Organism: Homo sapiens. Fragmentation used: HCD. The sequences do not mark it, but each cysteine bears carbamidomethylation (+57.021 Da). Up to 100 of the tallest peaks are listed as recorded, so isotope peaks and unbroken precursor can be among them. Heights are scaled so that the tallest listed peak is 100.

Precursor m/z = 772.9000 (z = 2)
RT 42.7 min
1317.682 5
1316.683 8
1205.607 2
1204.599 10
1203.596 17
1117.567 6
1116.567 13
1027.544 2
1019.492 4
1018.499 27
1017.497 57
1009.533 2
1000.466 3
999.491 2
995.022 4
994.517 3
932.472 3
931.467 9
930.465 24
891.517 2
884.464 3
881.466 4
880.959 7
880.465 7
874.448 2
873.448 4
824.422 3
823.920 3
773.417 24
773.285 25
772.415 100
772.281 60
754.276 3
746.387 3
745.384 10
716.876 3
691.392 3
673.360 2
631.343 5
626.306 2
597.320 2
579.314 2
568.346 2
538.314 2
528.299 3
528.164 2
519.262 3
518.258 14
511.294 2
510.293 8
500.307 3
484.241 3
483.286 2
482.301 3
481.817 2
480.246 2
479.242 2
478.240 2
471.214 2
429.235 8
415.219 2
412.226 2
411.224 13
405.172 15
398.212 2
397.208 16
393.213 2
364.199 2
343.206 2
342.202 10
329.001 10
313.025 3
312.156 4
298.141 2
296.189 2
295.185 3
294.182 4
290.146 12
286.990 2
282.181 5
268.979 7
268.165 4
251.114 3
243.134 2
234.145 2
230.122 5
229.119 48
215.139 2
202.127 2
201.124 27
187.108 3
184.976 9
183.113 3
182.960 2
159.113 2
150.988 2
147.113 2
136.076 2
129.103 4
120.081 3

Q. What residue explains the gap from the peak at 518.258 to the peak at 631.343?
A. The difference is 113.085, which corresponds to leucine or isoleucine (L/I), residue mass 113.084.

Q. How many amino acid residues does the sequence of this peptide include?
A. 14 residues long.

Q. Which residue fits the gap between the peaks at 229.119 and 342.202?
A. For a gap of 113.083, the match is leucine or isoleucine (L/I), with residue mass 113.084.

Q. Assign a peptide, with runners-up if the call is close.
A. VELSVSGQNLLDRD (very high)

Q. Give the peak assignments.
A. y9 at 1017.497, b2 at 229.119, a2 at 201.124, y9 13C at 1018.499, y8 at 930.465, y11 at 1203.596, y3 at 405.172, y4 at 518.258, y10 at 1116.567, b4-H2O at 411.224, y2 at 290.146, y11 13C at 1204.599, b3 at 342.202, y6 at 745.384, y8 13C at 931.467, b5-H2O at 510.293, y12 at 1316.683, b4 at 429.235, y10 13C at 1117.567, y5 at 631.343, y12 13C at 1317.682, b2 13C at 230.122, y7 at 873.448, y6 13C at 746.387, b5 at 528.299, y9-NH3 at 1000.466, a5 at 500.307, internal SV at 187.108, y8 13C2 at 932.472, y4 13C at 519.262, b5-H2O 13C at 511.294, b4-H2O 13C at 412.226, y11 13C2 at 1205.607, internal EL at 243.134, y9-H2O at 999.491, b6-H2O at 597.320, a2 13C at 202.127, y7 13C at 874.448, b3 13C at 343.206, b10-H2O at 1009.533, b10 at 1027.544, internal EL-CO at 215.139, internal SV-CO at 159.113

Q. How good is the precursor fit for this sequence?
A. Calculated m/z: 772.8994; error: +0.8 ppm.

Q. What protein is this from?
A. Copine-2 (CPNE2, Q96FN4), residues 26 to 39.

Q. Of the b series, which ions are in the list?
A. b2, b3, b4, b5 and b10.

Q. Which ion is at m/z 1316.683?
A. m/z 1316.683 is assigned as y12, that is, the last 12 residues (LSVSGQNLLDRD), charge 1+.